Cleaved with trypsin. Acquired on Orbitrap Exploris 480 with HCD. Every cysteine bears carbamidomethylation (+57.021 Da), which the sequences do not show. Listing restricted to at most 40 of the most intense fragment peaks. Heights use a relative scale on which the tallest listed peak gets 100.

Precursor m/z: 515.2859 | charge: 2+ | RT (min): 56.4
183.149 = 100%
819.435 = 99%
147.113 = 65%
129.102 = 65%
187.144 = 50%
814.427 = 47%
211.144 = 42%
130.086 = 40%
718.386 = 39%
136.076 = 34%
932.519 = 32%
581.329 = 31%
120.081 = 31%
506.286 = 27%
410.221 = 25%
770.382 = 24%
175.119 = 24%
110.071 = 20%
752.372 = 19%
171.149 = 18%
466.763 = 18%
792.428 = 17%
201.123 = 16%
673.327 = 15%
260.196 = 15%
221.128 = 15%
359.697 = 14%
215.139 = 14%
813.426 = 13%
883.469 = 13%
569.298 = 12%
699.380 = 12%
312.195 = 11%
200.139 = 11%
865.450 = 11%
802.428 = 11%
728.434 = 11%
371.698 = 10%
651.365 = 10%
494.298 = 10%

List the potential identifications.
PLTHSSFLK
Probability: 0.99

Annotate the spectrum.
147.113,y1+
260.196,y2+
494.298,y4+
581.329,y5+
718.386,y6+
359.697,y6++
819.435,y7+
410.221,y7++
932.519,y8+
466.763,y8++
211.144,b2+
312.195,b3+
770.382,b7+
883.469,b8+
129.102,y1-H2O+
130.086,y1-NH3+
752.372,b7-H2O+
865.450,b8-H2O+
183.149,a2+
506.286,precursor-H2O++
187.144,int LT-CO
215.139,int LT
110.071,H immonium
120.081,F immonium

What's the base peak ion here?
That's a2+ at m/z 183.149, in other words the first 2 residues (PL), charge 1+, minus CO.

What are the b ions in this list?
b2, b3, b7 and b8.

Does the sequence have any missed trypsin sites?
None were missed.